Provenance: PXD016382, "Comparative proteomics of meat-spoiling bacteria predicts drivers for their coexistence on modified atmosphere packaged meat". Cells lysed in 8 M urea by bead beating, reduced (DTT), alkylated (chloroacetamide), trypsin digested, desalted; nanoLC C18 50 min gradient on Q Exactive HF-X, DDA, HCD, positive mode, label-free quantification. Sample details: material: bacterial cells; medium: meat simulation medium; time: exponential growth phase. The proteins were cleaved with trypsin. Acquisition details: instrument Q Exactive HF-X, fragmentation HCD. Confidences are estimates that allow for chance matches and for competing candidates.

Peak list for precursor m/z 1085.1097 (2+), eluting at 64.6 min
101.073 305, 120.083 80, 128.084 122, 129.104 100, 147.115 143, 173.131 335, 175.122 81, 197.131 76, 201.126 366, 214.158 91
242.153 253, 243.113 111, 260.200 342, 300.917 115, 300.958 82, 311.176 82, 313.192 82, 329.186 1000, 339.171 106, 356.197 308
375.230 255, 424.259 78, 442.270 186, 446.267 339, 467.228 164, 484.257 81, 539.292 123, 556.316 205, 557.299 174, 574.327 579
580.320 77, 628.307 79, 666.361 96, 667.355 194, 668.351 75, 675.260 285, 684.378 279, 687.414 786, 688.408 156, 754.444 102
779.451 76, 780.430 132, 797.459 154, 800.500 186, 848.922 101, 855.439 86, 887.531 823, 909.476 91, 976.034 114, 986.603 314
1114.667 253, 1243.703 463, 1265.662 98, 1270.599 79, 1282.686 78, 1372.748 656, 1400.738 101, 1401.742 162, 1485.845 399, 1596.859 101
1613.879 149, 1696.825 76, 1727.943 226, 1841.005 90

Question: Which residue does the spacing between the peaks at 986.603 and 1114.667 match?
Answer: The residue matching the gap of 128.064 is glutamine (Q), residue mass 128.059.

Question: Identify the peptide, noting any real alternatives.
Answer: SIQLNQLEEQVSIIQADLK
Probability correct: 99%
Competing matches: none

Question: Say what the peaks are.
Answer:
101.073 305 immonium Q, 120.083 80 ?, 128.084 122 ?, 129.104 100 y1-18, 147.115 143 y1, 173.131 335 a2, 175.122 81 ?, 197.131 76 ?, 201.126 366 b2, 214.158 91 int(IQ-28)
242.153 253 int(IQ), 243.113 111 int(NQ), 260.200 342 y2, 300.917 115 ?, 300.958 82 ?, 311.176 82 b3-18, 313.192 82 int(IQA), 329.186 1000 b3, 339.171 106 ?, 356.197 308 int(QLN)
375.230 255 y3, 424.259 78 b4-18, 442.270 186 b4, 446.267 339 y4, 467.228 164 ?, 484.257 81 int(QLNQ), 539.292 123 b5-17, 556.316 205 b5, 557.299 174 y5-17, 574.327 579 y5
580.320 77 ?, 628.307 79 ?, 666.361 96 b6-18, 667.355 194 b6-17, 668.351 75 ?, 675.260 285 ?, 684.378 279 b6, 687.414 786 y6, 688.408 156 ?, 754.444 102 ?
779.451 76 b7-18, 780.430 132 b7-17, 797.459 154 b7, 800.500 186 y7, 848.922 101 ?, 855.439 86 ?, 887.531 823 y8, 909.476 91 b8-17, 976.034 114 y17-18^2, 986.603 314 y9
1114.667 253 y10, 1243.703 463 y11, 1265.662 98 b11-17, 1270.599 79 ?, 1282.686 78 b11, 1372.748 656 y12, 1400.738 101 ?, 1401.742 162 ?, 1485.845 399 y13, 1596.859 101 y14-17
1613.879 149 y14, 1696.825 76 ?, 1727.943 226 y15, 1841.005 90 ?

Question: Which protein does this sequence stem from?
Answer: tRNA1(Val) (Adenine(37)-N6)-methyltransferase (RAK27_10860, A0AAW9JV62, Carnobacterium maltaromaticum), residues 89 to 107.